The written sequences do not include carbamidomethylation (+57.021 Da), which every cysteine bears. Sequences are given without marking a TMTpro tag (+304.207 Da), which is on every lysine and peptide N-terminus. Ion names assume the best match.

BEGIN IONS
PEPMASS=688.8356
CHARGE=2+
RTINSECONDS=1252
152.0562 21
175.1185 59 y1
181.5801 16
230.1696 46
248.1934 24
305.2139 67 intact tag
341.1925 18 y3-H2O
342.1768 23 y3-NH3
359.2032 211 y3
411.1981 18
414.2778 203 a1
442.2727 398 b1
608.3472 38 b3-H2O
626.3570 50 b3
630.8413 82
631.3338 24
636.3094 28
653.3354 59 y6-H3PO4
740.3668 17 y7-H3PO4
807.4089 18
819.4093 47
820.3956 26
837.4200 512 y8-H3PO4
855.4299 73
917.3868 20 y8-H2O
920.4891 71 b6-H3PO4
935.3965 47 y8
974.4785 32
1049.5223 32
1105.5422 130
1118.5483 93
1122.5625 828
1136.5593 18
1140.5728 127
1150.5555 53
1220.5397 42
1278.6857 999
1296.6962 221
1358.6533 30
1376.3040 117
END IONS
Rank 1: HPSPQS[Phospho]PSR (very strong)
PTMs: phosphorylation on S6 | Molecular formula: C49[13C]7H91N16[15N]2O20P | Calculated mass: 1375.6570 Da | Observed mass: 1375.657 Da | Stretches of unproven order: P2-S3, P4-S6, P7-S8

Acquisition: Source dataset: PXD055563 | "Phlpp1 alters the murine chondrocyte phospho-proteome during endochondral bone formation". Taxon: Mus musculus. Protease used: trypsin. Spectra were acquired on Orbitrap Fusion Lumos.